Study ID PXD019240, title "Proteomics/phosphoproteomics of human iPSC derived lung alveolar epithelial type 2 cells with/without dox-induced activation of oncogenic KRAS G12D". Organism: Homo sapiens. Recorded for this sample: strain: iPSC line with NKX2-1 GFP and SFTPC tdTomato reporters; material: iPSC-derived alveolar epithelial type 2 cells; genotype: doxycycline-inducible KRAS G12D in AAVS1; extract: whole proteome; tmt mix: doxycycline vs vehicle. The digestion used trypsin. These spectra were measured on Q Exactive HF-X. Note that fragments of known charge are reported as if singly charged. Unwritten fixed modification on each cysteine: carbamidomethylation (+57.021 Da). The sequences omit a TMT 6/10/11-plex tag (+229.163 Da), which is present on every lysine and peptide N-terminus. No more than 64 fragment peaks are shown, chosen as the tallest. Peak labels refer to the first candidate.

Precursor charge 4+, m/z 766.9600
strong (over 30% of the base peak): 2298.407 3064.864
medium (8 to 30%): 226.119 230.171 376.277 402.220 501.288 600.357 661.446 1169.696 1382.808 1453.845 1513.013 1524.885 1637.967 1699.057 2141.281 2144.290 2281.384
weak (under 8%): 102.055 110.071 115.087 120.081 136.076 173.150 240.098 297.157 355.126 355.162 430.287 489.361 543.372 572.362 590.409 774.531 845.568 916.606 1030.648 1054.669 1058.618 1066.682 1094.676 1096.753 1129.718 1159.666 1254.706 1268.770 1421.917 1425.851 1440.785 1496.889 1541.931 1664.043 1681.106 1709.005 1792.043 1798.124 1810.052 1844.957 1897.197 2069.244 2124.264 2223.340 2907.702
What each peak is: 1058.618 [y7+]; 1159.666 [y8+]; 430.287 [b2+]; 543.372 [b3+]; 1096.753 [b6+]; 1421.917 [b9+]; 1664.043 [b11+]; 102.055 [immonium E]; 230.171 [tag ion]
Interpretation: SLLPVKPVEIEIETPEQAKTR (highly likely, 90%)
PTMs: only the fixed ones
Monoisotopic mass: 3063.8152 Da
Error: -1.4 ppm
Intensity explained: 9%
Organism: Homo sapiens